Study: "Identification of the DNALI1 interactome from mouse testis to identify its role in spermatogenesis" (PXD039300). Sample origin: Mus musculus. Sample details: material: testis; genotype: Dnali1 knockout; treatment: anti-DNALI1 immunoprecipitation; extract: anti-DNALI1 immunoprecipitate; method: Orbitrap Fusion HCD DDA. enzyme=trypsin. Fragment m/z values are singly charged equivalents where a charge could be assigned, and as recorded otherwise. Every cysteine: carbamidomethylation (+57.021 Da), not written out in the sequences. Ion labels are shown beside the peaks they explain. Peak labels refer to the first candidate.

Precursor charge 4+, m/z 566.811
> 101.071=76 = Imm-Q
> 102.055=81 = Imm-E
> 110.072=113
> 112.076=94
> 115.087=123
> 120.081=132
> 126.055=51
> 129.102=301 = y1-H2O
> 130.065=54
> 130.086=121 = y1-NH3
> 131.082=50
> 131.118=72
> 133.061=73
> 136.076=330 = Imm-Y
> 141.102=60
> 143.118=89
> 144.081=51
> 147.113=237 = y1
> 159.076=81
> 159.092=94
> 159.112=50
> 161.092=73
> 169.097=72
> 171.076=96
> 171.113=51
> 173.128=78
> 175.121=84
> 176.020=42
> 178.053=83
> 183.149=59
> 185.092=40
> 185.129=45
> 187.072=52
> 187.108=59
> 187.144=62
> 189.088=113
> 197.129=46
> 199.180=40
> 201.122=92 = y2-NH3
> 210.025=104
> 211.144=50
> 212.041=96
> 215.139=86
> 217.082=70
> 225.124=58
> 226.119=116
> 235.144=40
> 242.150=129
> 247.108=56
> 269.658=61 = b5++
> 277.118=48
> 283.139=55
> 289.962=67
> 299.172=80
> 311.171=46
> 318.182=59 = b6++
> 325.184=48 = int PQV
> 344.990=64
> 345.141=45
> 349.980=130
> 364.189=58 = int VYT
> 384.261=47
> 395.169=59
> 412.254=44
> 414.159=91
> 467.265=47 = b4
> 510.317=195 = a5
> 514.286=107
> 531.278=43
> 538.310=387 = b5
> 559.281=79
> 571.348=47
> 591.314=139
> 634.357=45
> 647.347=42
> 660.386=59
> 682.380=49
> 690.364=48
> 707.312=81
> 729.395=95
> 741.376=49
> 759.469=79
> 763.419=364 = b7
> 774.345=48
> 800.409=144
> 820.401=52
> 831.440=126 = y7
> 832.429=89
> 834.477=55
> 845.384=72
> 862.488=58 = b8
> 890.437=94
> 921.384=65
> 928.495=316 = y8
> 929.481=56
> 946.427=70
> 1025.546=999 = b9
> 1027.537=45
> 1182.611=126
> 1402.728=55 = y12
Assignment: [+27.9949]-GRPKAPQVYTIPPPKEQMAK
Est. probability: 35%